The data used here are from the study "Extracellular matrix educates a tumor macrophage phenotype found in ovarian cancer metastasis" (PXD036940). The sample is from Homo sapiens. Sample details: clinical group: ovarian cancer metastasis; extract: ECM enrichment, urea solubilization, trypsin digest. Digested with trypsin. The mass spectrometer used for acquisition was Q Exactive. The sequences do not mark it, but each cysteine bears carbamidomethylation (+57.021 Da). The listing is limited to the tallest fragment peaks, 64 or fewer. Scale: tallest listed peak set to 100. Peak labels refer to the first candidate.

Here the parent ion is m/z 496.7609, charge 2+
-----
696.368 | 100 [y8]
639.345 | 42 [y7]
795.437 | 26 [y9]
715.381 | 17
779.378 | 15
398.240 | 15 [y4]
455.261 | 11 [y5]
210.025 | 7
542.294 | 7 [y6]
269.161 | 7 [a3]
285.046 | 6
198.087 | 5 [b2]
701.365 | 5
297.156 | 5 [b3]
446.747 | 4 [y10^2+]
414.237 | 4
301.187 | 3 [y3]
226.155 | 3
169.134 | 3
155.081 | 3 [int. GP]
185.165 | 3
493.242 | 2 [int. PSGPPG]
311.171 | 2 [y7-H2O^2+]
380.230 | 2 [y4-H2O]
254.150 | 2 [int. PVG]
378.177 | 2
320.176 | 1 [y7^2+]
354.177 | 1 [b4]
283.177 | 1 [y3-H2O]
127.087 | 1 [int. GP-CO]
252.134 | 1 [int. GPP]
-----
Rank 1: [Carbamyl]-GPVGPSGPPGK, probability 0.85; none of these, probability 0.15
PTMs: carbamylation on the N-terminus; Molecular formula: C43H69N13O14; Calculated monoisotopic mass: 991.5087 Da; Intensity explained: 79%; Cleavages seen: 8 of 10; Protein: Collagen alpha-1(III) chain (COL3A1, P02461); Residues: 1140-1150; Species: Homo sapiens